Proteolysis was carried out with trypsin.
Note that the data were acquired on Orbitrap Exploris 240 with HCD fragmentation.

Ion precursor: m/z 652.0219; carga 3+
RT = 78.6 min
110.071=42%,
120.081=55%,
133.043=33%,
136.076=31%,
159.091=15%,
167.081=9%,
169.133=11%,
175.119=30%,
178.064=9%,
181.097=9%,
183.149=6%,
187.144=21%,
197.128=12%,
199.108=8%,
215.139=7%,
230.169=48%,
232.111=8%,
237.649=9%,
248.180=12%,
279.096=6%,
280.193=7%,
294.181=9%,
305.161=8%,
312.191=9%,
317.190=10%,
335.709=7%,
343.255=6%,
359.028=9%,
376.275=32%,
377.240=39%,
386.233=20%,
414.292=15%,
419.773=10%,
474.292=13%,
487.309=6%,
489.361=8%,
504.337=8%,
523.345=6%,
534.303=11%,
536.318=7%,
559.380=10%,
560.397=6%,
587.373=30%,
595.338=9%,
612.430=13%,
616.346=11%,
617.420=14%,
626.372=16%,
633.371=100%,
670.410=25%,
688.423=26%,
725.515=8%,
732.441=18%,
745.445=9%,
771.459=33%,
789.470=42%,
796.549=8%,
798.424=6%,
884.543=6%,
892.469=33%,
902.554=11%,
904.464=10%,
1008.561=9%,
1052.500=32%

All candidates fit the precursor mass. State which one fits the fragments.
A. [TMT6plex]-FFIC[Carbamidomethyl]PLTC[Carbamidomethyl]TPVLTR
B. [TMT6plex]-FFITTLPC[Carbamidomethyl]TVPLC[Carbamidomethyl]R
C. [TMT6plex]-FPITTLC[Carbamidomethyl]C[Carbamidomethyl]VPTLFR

C ([TMT6plex]-FPITTLC[Carbamidomethyl]C[Carbamidomethyl]VPTLFR).

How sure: 0.99
Fragment annotation: 175.119 y1 | 536.318 y4 | 633.371 y5 | 317.190 y5^2+ | 732.441 y6 | 892.469 y7 | 1052.500 y8 | 377.240 b1 | 474.292 b2 | 587.373 b3 | 688.423 b4 | 789.470 b5 | 902.554 b6 | 305.161 y2-NH3 | 616.346 y5-NH3 | 670.410 b4-H2O | 771.459 b5-H2O | 884.543 b6-H2O | 559.380 a3 | 169.133 int(VP-CO) | 181.097 int(PT-H2O) | 187.144 int(IT-CO) | 197.128 int(VP) | 199.108 int(PT) | 215.139 int(IT) | 294.181 int(PIT-H2O) | 312.191 int(PIT) | 120.081 immonium F | 133.043 immonium C(cam) | 230.169 cleaved tag